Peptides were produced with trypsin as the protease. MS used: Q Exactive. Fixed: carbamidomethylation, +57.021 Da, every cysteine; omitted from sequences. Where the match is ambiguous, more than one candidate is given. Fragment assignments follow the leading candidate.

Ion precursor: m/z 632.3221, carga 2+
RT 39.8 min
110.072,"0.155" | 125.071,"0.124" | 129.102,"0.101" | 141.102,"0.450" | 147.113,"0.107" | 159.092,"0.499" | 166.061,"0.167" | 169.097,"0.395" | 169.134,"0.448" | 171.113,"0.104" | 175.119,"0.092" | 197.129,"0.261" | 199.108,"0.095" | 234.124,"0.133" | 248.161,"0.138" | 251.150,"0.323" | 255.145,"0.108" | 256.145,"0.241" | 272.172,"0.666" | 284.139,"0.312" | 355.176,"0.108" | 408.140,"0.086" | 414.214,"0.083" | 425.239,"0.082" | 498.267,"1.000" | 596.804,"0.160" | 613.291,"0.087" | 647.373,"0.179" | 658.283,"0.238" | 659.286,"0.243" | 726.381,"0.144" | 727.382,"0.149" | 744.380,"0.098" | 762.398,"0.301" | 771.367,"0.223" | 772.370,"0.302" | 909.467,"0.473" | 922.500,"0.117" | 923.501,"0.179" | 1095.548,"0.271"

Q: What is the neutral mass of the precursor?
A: 1262.630 Da, which is the difference m/z − 1.00728 multiplied by 2.

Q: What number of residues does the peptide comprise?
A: Residue count: 12.

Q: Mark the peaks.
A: 129.10 -> y1-H2O, 141.10 -> a2, 147.11 -> y1, 159.09 -> imm. W, 169.10 -> b2, 248.16 -> y2, 355.18 -> b3, 596.80 -> y11 2+, 647.37 -> y7, 762.40 -> y8, 909.47 -> y9, 1095.55 -> y10

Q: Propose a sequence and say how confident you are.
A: APWFDGGATLTK
Confidence: 99%
Likely interfering peptide: IHYEDIPTPVLDPEPR/3 at m/z 630.99, with 175.12 -> y1, 251.15 -> b2, 272.17 -> y2, 414.21 -> b3, 498.27 -> y4, 613.29 -> y5, 658.28 -> b5, 726.38 -> y6, 771.37 -> b6, 922.50 -> y8